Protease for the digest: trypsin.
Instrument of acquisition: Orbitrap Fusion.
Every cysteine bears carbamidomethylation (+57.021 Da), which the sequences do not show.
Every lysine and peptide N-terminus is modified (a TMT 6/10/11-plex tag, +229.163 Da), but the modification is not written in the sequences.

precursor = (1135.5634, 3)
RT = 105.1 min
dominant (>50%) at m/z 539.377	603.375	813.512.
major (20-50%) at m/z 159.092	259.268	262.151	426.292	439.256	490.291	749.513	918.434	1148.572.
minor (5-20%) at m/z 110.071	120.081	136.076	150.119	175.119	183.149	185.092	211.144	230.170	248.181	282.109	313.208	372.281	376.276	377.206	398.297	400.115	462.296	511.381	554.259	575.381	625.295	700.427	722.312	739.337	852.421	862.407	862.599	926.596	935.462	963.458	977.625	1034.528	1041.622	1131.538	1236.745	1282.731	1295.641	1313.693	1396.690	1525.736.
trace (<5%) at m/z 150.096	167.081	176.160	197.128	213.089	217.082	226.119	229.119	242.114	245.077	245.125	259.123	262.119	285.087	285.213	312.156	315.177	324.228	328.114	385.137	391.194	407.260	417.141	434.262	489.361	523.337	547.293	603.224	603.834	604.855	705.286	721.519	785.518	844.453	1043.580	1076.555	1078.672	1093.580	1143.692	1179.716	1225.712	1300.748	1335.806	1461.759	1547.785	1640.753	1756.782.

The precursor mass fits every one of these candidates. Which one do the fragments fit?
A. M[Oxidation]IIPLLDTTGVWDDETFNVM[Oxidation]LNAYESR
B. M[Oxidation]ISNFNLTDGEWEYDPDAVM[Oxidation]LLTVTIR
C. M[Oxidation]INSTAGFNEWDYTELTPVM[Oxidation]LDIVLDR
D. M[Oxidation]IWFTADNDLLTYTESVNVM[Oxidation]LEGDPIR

Choice A, M[Oxidation]IIPLLDTTGVWDDETFNVM[Oxidation]LNAYESR. Tally of matched b and y ions: 15 for A, 3 for B, 3 for C and 3 for D.

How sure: 0.99
Peak labels: 175.12 -> y1; 262.15 -> y2; 391.19 -> y3; 554.26 -> y4; 625.30 -> y5; 739.34 -> y6; 852.42 -> y7; 377.21 -> b1; 490.29 -> b2; 603.38 -> b3; 700.43 -> b4; 813.51 -> b5; 926.60 -> b6; 1041.62 -> b7; 1300.75 -> b10; 245.13 -> y2-17; 722.31 -> y6-17; 935.46 -> y8-64; 1034.53 -> y9-64; 1148.57 -> y10-64; 1295.64 -> y11-64; 1396.69 -> y12-64; 1525.74 -> y13-64; 1640.75 -> y14-64; 426.29 -> b2-64; 539.38 -> b3-64; 749.51 -> b5-64; 862.60 -> b6-64; 977.63 -> b7-64; 1078.67 -> b8-64; 1179.72 -> b9-64; 1225.71 -> b9-18; 1236.75 -> b10-64; 1282.73 -> b10-18; 1335.81 -> b11-64; 462.30 -> a2; 575.38 -> a3; 785.52 -> a5; 183.15 -> IP-28 internal; 211.14 -> IP internal; 217.08 -> DT internal; 229.12 -> LD internal; 245.08 -> DE internal; 262.12 -> FN internal; 324.23 -> IIP internal; 417.14 -> WDD internal; 439.26 -> PLLD internal; 120.08 -> immonium F; 136.08 -> immonium Y; 159.09 -> immonium W; 230.17 -> whole tag